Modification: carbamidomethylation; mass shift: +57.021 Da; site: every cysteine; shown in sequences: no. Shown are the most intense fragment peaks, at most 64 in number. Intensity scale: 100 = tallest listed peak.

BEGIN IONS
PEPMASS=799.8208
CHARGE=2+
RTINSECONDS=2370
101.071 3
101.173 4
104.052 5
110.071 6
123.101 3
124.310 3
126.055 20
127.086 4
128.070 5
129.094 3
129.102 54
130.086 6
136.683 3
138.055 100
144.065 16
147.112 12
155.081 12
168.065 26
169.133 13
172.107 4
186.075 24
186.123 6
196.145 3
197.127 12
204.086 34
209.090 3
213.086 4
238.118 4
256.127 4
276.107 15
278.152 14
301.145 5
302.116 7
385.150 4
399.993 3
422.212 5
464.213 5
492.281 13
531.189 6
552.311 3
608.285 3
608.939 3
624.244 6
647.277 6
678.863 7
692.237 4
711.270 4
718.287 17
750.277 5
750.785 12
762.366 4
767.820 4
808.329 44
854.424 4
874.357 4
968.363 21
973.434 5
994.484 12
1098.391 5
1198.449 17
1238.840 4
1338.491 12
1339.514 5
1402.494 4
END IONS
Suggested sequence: VPGM[+15.9949]TECPSCGEMK, 0.99
Mods: oxidation on M4 | Elemental formula: C62H103N17O24S4 | Monoisotopic mass: 1597.6245 Da | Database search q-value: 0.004 | Source protein: Large ribosomal subunit protein bL32 (rpmF, O34687) | Organism: Bacillus subtilis | Specificity: one end was not made by the enzyme | Residues the ladder does not order: G3-M4, T5-E6, G11-E12
Labelled peaks: 104.05: Imm-M, 129.10: y1-18, 130.09: y1-17, 147.11: y1, 169.13: a2, 197.13: b2, 278.15: y2, 302.12: internal PGM[+15.9949], 464.21: y4, 624.24: y5, 692.24: internal PGM[+15.9949]TEC, 711.27: y6, 718.29: y13-64^2, 750.28: y13^2, 767.82: parent-64^2, 808.33: y7, 968.36: y8, 1198.45: y10, 1402.49: y12

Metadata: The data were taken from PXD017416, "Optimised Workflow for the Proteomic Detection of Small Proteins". Source species: Bacillus subtilis subsp. subtilis str. 168. Sample conditions: strain: 168 trp+; material: cells (intracellular proteins); extract: Lys-C digest; method: Q Exactive, HCD. Fragmentation technique: HCD.